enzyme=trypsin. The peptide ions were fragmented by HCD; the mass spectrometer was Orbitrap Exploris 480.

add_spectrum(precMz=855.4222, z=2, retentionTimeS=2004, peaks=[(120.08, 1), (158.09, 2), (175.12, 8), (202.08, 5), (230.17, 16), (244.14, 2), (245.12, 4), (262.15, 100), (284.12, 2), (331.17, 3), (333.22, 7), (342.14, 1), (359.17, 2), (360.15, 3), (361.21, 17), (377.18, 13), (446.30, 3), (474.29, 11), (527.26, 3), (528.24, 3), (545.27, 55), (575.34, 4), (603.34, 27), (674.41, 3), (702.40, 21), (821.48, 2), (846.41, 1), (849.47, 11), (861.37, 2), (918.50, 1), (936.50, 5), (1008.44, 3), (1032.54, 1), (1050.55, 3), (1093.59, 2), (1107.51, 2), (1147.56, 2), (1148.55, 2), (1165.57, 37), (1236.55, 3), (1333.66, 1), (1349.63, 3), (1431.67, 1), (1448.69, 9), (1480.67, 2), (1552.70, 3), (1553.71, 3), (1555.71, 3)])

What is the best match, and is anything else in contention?
[+229.1629]-MIEVFSNDPAN[+0.9840]SR
Match confidence: near certain, 99%
Alternatives: none found

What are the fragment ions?
y1 at 175.12 | y2 at 262.15 | y3 at 377.18 | y5 at 545.27 | y8 at 861.37 | y9 at 1008.44 | y10 at 1107.51 | y11 at 1236.55 | y12 at 1349.63 | b1 at 361.21 | b2 at 474.29 | b3 at 603.34 | b4 at 702.40 | b5 at 849.47 | b6 at 936.50 | b7 at 1050.55 | b8 at 1165.57 | b10 at 1333.66 | b11 at 1448.69 | y1-NH3 at 158.09 | y2-H2O at 244.14 | y2-NH3 at 245.12 | y3-H2O at 359.17 | y3-NH3 at 360.15 | y5-H2O at 527.26 | y5-NH3 at 528.24 | b6-H2O at 918.50 | b7-H2O at 1032.54 | b8-H2O at 1147.56 | b8-NH3 at 1148.55 | b11-NH3 at 1431.67 | a1 at 333.22 | a2 at 446.30 | a3 at 575.34 | a4 at 674.41 | a5 at 821.48 | precursor-H2O++ at 846.41 | internal-DPA at 284.12 | immonium F at 120.08 | cleaved tag at 230.17

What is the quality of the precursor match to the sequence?
+0.3 ppm, based on a calculated m/z of 855.4219.